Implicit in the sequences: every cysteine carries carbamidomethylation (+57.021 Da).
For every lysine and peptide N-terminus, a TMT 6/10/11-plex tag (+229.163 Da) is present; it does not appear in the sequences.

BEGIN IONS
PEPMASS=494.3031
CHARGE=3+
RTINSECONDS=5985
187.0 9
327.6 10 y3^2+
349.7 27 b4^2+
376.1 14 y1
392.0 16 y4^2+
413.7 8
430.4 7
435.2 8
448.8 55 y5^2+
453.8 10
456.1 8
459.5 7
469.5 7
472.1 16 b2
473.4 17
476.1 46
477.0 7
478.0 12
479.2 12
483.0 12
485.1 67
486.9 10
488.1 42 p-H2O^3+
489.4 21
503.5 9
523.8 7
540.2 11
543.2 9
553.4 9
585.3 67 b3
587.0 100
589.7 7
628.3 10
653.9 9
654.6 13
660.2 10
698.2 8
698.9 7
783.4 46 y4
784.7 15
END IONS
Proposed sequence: EILLEMFK
Est. probability: 90%
Elemental formula: C64[13C]8H119N11[15N]2O17S
Theoretical neutral mass: 1479.8777 Da
Precursor mass error: +6.6 ppm
Bonds covered: 5 of 7
Protein: Threonine--tRNA ligase 2, cytoplasmic (TARS3, A2RTX5)
Residues: 303-310
Protein's organism: Homo sapiens

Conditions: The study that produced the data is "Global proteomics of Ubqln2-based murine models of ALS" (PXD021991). The study covers Homo sapiens and Mus musculus. Sample conditions: material: hippocampus; tmt channels: Ubqln2 knockout and wild type littermates mixed; method: TMT10-plex SPS-MS3, Orbitrap Fusion; fraction: 2. Proteolysis: trypsin. Frag. method: CID. The fragment scans are low resolution (about ±0.5 m/z).